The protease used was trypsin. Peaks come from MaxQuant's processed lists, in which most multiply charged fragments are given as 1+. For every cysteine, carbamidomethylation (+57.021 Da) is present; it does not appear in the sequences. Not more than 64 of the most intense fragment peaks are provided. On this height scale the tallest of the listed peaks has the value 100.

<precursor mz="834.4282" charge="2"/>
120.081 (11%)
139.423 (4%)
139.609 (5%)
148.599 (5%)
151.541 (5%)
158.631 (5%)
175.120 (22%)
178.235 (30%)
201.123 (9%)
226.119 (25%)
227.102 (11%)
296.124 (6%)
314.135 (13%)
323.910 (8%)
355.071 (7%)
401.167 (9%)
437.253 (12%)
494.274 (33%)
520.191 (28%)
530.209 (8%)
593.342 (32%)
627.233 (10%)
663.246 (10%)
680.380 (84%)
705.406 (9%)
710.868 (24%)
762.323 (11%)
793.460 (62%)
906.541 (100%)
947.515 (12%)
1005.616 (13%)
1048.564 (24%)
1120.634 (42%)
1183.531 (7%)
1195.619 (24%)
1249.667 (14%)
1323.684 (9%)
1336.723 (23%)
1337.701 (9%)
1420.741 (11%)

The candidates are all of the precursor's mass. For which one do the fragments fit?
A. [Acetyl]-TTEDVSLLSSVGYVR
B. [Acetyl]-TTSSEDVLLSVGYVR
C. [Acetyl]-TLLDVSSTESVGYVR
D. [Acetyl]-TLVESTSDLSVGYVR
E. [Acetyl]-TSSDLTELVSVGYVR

B
Matched b and y ions: 5 for A, 13 for B, 5 for C, 6 for D and 5 for E.

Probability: 99%
Peaks accounted for: 175.120 = y1, 201.123 = int. LS, 227.102 = b2-H2O, 314.135 = b3-H2O, 401.167 = b4-H2O, 437.253 = y3, 494.274 = y4, 530.209 = b5-H2O, 593.342 = y5, 663.246 = b6, 680.380 = y6, 762.323 = b7, 793.460 = y7, 906.541 = y8, 1005.616 = y9, 1120.634 = y10, 1249.667 = y11, 1336.723 = y12